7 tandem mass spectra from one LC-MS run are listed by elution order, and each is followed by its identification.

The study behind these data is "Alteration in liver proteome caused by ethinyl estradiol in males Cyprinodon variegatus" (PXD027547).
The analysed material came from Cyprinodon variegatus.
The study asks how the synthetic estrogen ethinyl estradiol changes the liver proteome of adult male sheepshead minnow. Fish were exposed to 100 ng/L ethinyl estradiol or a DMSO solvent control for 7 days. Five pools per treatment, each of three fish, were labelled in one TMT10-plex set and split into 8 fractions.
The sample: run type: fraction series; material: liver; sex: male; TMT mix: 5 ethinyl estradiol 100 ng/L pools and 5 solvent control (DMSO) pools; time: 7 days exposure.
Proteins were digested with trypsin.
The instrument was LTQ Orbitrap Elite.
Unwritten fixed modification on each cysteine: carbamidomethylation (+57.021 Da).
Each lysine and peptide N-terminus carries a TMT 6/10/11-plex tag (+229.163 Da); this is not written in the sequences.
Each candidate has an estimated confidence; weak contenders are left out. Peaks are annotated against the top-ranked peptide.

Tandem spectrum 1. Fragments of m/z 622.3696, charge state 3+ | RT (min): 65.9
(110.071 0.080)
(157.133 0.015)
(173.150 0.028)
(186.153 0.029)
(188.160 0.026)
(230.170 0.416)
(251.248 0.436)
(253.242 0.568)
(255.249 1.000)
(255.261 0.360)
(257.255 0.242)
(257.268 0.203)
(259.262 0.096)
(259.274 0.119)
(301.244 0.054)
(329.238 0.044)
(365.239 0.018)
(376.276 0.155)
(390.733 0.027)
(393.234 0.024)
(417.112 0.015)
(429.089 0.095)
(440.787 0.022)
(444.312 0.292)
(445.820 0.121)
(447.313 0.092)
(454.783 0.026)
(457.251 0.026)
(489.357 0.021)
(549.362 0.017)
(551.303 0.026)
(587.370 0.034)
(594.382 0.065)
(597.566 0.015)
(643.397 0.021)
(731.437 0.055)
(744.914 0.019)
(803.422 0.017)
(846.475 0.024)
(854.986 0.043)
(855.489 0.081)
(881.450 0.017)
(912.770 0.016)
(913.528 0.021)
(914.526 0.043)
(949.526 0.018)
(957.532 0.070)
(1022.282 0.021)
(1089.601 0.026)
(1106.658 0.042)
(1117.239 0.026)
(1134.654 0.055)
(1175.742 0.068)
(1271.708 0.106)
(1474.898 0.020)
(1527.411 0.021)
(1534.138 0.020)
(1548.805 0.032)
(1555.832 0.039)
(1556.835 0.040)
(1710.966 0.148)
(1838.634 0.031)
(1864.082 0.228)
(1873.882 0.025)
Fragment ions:
| m/z | ion |
|---|---|
| 376.276 | y1 |
| 447.313 | y2 |
| 594.382 | y3 |
| 731.437 | y4 |
| 957.532 | y6 |
| 393.234 | b1 |
| 551.303 | b3 |
| 454.783 | b4++ |
| 1134.654 | b6 |
| 1271.708 | b7 |
| 365.239 | a1 |
| 1106.658 | a6 |
| 110.071 | imm(H) |
| 230.170 | cleaved tag |
Best match: YGTKPEHFAK, highly likely
Backbone bonds with an ion: 7 of 9
Precursor neutral mass: 1864.087 Da

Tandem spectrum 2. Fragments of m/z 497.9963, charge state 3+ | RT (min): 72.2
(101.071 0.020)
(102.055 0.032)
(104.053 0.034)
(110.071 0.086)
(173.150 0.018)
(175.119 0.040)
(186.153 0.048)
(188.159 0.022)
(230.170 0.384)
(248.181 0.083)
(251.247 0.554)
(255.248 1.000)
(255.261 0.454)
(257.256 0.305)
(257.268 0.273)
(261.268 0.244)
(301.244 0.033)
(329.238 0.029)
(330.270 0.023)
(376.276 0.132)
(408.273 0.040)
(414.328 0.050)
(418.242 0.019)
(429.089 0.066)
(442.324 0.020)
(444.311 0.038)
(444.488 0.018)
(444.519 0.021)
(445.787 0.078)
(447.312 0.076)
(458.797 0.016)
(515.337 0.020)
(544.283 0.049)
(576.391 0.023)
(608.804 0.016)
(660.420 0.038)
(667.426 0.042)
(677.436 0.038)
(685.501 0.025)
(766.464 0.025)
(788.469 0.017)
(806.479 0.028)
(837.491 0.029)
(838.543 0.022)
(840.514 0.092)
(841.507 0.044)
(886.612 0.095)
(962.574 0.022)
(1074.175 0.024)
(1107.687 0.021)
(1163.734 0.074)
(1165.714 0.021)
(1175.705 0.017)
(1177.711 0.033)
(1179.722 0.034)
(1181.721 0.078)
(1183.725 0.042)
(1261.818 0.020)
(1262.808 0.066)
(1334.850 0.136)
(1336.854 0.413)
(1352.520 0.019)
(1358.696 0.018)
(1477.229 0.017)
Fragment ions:
| m/z | ion |
|---|---|
| 376.276 | y1 |
| 576.391 | y3 |
| 677.436 | y4 |
| 806.479 | y5 |
| 1163.734 | y6 |
| 329.238 | b1 |
| 408.273 | b3++ |
| 458.797 | b4++ |
| 515.337 | b5++ |
| 660.420 | y4-NH3 |
| 788.469 | y5-H2O |
| 301.244 | a1 |
| 102.055 | imm(E) |
| 230.170 | cleaved tag |
Best match: VKETLSK, highly likely
Backbone bonds with an ion: 6 of 6
Precursor neutral mass: 1490.967 Da

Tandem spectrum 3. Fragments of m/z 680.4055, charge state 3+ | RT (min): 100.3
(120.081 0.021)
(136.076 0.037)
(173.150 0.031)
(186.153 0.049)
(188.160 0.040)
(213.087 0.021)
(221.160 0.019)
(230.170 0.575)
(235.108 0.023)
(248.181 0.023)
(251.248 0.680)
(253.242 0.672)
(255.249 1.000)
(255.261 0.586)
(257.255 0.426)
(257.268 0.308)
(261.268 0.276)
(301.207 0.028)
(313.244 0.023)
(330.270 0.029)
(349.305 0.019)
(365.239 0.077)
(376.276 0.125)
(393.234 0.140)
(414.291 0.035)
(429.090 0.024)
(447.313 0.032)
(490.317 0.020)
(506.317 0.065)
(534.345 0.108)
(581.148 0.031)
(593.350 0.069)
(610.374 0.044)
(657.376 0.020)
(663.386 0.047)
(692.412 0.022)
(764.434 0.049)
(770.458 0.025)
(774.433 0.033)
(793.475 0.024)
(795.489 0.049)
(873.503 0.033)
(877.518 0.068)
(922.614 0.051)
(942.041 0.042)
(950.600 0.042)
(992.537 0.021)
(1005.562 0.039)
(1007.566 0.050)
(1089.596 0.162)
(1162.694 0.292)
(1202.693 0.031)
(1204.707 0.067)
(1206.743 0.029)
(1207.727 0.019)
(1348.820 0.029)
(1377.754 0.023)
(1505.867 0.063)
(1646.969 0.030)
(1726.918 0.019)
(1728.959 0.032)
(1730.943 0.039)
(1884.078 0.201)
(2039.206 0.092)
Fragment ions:
| m/z | ion |
|---|---|
| 376.276 | y1 |
| 447.313 | y2 |
| 534.345 | y3 |
| 663.386 | y4 |
| 764.434 | y5 |
| 877.518 | y6 |
| 992.537 | y7 |
| 1089.596 | y8 |
| 1646.969 | y11 |
| 393.234 | b1 |
| 506.317 | b2 |
| 593.350 | b3 |
| 950.600 | b4 |
| 1162.694 | b6 |
| 1505.867 | b9 |
| 365.239 | a1 |
| 922.614 | a4 |
| 2039.206 | prec |
| 136.076 | imm(Y) |
| 230.170 | cleaved tag |
Best match: YLSKPDLTESAK, almost certain
Backbone bonds with an ion: 11 of 11
Precursor neutral mass: 2038.195 Da

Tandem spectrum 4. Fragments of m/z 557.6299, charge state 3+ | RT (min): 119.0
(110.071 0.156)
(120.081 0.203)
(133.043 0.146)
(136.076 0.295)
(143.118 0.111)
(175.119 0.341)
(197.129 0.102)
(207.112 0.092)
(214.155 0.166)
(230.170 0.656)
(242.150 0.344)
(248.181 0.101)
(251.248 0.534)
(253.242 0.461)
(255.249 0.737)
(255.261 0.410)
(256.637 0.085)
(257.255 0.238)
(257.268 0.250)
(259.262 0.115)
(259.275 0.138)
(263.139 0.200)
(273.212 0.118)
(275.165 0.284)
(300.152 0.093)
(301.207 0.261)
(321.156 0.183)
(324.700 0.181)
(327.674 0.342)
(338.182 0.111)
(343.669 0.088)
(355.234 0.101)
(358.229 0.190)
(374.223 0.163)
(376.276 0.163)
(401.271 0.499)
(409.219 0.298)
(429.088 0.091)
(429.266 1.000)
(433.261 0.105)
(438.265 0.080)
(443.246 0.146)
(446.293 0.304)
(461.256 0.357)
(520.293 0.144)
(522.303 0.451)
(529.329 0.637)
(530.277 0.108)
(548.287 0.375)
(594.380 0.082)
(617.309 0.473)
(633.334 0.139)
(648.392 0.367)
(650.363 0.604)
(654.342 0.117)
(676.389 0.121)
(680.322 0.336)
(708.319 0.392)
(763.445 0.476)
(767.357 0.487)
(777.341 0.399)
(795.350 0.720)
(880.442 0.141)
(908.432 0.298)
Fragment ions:
| m/z | ion |
|---|---|
| 175.119 | y1 |
| 338.182 | y2 |
| 409.219 | y3 |
| 522.303 | y4 |
| 650.363 | y5 |
| 763.445 | y6 |
| 374.223 | b2 |
| 461.256 | b3 |
| 548.287 | b4 |
| 708.319 | b5 |
| 795.350 | b6 |
| 908.432 | b7 |
| 321.156 | y2-NH3 |
| 633.334 | y5-NH3 |
| 443.246 | b3-H2O |
| 530.277 | b4-H2O |
| 777.341 | b6-H2O |
| 433.261 | a3 |
| 520.293 | a4 |
| 680.322 | a5 |
| 767.357 | a6 |
| 880.442 | a7 |
| 355.234 | internal-LLQ |
| 133.043 | imm(C(cam)) |
| 136.076 | imm(Y) |
| 230.170 | cleaved tag |
Best match: SGSSCSLLQLAYR, almost certain
Backbone bonds with an ion: 11 of 12
Precursor neutral mass: 1669.868 Da

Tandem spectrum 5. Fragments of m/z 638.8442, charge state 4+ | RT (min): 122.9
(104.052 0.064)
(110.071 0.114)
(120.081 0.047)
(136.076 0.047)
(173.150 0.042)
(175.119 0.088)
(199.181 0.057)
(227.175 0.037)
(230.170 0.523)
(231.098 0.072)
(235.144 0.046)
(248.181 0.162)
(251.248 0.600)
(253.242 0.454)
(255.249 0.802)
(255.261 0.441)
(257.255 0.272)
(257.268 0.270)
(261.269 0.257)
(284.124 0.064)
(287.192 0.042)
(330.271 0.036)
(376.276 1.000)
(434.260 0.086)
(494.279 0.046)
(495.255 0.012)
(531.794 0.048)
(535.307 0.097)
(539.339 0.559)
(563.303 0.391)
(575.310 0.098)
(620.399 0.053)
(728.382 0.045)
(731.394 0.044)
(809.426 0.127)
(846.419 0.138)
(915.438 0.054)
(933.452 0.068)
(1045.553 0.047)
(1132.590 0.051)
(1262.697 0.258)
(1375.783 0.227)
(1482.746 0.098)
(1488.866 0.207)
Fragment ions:
| m/z | ion |
|---|---|
| 175.119 | y1 |
| 809.426 | y7 |
| 531.794 | y9++ |
| 575.310 | y10++ |
| 1262.697 | y11 |
| 1375.783 | y12 |
| 1488.866 | y13 |
| 287.192 | b1 |
| 434.260 | b2 |
| 563.303 | b3 |
| 731.394 | b5 |
| 846.419 | b6 |
| 933.452 | b7 |
| 1045.553 | y9-NH3 |
| 1132.590 | y10-NH3 |
| 915.438 | b7-H2O |
| 535.307 | a3 |
| 284.124 | internal-PAD |
| 104.052 | imm(M) |
| 110.071 | imm(H) |
| 120.081 | imm(F) |
| 230.170 | cleaved tag |
Best match: GFEPADSMLLLSPRPGEHTLR, almost certain
Backbone bonds with an ion: 13 of 20
Precursor neutral mass: 2551.348 Da

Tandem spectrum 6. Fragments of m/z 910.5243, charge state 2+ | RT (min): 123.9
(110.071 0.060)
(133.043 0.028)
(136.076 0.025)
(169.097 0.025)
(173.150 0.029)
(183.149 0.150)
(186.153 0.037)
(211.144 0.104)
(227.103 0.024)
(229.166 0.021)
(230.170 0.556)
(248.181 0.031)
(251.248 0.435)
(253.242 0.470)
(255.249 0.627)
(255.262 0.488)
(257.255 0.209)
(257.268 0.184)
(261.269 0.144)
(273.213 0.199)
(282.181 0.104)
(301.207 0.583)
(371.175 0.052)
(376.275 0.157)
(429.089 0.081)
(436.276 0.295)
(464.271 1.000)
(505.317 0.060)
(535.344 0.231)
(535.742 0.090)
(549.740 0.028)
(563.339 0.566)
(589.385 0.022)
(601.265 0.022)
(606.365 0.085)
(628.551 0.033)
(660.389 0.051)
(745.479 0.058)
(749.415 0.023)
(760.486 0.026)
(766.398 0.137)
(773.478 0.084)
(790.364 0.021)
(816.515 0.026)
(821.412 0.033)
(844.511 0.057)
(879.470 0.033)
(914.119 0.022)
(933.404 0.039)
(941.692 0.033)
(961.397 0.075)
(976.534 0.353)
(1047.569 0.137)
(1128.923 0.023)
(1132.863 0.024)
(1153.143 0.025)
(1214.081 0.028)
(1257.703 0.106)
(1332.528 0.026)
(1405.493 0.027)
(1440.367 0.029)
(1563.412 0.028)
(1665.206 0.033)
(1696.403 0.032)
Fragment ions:
| m/z | ion |
|---|---|
| 376.275 | y1 |
| 505.317 | y2 |
| 606.365 | y3 |
| 766.398 | y4 |
| 976.534 | y6 |
| 1047.569 | y7 |
| 1257.703 | y9 |
| 301.207 | b1 |
| 464.271 | b2 |
| 563.339 | b3 |
| 660.389 | b4 |
| 773.478 | b5 |
| 844.511 | b6 |
| 273.213 | a1 |
| 436.276 | a2 |
| 535.344 | a3 |
| 745.479 | a5 |
| 816.515 | a6 |
| 169.097 | internal-AP |
| 183.149 | internal-PI-CO |
| 211.144 | internal-PI |
| 282.181 | internal-PIA |
| 371.175 | internal-PIC |
| 601.265 | internal-PICTE |
| 133.043 | imm(C(cam)) |
| 136.076 | imm(Y) |
| 230.170 | cleaved tag |
Best match: AYVPIAPICTEK, almost certain
Backbone bonds with an ion: 10 of 11
Precursor neutral mass: 1819.034 Da

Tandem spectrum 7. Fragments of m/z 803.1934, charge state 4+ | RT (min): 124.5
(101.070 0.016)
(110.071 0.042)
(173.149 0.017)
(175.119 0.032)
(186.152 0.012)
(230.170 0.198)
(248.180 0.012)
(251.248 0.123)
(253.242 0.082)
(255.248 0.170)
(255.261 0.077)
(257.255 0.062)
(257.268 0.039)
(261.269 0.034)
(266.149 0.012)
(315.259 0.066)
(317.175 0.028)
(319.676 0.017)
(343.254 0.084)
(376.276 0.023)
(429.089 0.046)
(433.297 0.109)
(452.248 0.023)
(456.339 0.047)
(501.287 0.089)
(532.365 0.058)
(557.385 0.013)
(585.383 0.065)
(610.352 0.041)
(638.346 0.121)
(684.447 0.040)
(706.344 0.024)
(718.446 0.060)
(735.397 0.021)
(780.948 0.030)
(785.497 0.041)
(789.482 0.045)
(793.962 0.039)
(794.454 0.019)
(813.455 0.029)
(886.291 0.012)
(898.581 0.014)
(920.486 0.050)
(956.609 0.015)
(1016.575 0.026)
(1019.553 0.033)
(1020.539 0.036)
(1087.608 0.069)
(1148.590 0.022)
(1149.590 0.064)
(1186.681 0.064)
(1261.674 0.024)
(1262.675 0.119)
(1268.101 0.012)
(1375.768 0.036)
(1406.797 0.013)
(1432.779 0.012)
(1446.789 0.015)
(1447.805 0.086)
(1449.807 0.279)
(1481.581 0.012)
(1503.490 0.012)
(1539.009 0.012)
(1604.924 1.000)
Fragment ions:
| m/z | ion |
|---|---|
| 376.276 | y1 |
| 433.297 | y2 |
| 532.365 | y3 |
| 718.446 | y4 |
| 789.482 | y5 |
| 501.287 | b3 |
| 638.346 | b4 |
| 319.676 | b4++ |
| 735.397 | b5 |
| 452.248 | b7++ |
| 1016.575 | b8 |
| 1087.608 | b9 |
| 1186.681 | b10 |
| 610.352 | a4 |
| 101.070 | imm(Q) |
| 110.071 | imm(H) |
| 230.170 | cleaved tag |
Best match: AAEHPPALAVLSHTPDGATQNIAWVGK, highly likely
Backbone bonds with an ion: 12 of 26
Precursor neutral mass: 3208.744 Da